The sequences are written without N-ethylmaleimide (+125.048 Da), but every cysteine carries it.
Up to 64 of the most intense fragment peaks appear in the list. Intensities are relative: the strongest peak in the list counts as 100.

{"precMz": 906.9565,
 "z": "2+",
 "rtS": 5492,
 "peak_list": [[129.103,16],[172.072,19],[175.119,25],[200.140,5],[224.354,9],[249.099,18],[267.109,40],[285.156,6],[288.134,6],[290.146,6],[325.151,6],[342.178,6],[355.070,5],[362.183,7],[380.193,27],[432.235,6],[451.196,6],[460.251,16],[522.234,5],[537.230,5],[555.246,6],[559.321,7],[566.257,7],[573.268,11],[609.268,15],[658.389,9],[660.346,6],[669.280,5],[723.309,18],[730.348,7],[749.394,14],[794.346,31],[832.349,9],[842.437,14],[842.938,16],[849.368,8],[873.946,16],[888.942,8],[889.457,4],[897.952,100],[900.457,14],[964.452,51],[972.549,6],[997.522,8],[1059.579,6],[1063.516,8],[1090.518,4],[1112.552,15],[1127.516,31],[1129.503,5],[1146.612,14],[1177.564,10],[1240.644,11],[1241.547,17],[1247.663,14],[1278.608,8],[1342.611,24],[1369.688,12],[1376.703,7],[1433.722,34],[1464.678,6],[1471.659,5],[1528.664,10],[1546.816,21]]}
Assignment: EHIGETSSQSVVVAVDR - very strong
Mods: none; Formula: C75H125N23O29; Mass error: -1.6 ppm; Explained intensity: 44%; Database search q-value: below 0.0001; Protein match: LD29171p (Sec71, Q9VJW1); Measured neutral mass: 1811.898 Da; Residues the ladder does not order: Q9-V11, A14-V15
Annotated peaks:
175.119 y1+
249.099 b2-H2O+
267.109 b2+
290.146 y2+
362.183 b3-H2O+
380.193 b3+
460.251 y4+
559.321 y5+
566.257 b5+
658.389 y6+
842.437 y16++
842.938 y16++ M+1
897.952 p-H2O++
972.549 y9+
1059.579 y10+
1146.612 y11+
1247.663 y12+
1376.703 y13+
1433.722 y14+
1546.816 y15+

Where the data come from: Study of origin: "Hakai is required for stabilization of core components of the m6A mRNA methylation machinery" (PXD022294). The sample was sourced from Drosophila melanogaster. Recorded for this sample: strain: S2R+; material: cells; genotype: control knockdown (lacZ dsRNA). The proteins had been digested by trypsin. How were the spectra acquired? On Q Exactive Plus, using HCD.